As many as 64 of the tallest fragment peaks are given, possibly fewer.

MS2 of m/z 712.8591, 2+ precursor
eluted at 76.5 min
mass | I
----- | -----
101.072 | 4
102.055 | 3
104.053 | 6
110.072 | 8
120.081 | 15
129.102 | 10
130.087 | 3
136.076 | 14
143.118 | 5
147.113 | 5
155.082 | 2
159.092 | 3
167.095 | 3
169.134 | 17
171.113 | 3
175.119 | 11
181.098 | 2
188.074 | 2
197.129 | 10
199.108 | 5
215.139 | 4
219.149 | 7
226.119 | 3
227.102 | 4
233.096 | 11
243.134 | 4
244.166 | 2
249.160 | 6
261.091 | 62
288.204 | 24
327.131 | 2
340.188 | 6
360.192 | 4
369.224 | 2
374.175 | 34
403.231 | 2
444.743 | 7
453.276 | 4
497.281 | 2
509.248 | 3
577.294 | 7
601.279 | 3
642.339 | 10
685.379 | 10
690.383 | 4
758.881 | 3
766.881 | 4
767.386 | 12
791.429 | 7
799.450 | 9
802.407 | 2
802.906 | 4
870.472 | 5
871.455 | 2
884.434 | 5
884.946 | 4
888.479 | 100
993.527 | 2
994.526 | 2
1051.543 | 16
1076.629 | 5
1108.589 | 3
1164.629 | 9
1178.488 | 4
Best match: MELYPTISSDIR
Probability: 0.99
Other contenders: none
Mods: none; Molecular formula: C62H101N15O21S; Calculated mass: 1423.7017 Da; Precursor error: +1.4 ppm; Bonds covered: 9 of 11; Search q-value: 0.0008; Protein's organism: Homo sapiens; Residues the ladder does not order: M1-E2
Assignments: E immonium at 102.06, M immonium at 104.05, Y immonium at 136.08, internal PT-CO at 171.11, y1 at 175.12, internal PT-H2O at 181.10, internal TI-H2O at 197.13, internal PT at 199.11, internal TI at 215.14, a2 at 233.10, internal EL at 243.13, b2 at 261.09, y2 at 288.20, b3 at 374.18, y3 at 403.23, y8²⁺ at 444.74, y5 at 577.29, y6 at 690.38, y7 at 791.43, y8-H2O at 870.47, y8-NH3 at 871.46, y8 at 888.48, y9 at 1051.54, y10 at 1164.63

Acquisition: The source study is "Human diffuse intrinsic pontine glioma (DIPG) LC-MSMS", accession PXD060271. Derived from Homo sapiens. Sample conditions: material: cells; extract: anti-Flag immunoprecipitation. Proteins were digested with trypsin. These are HCD spectra acquired on Q Exactive HF.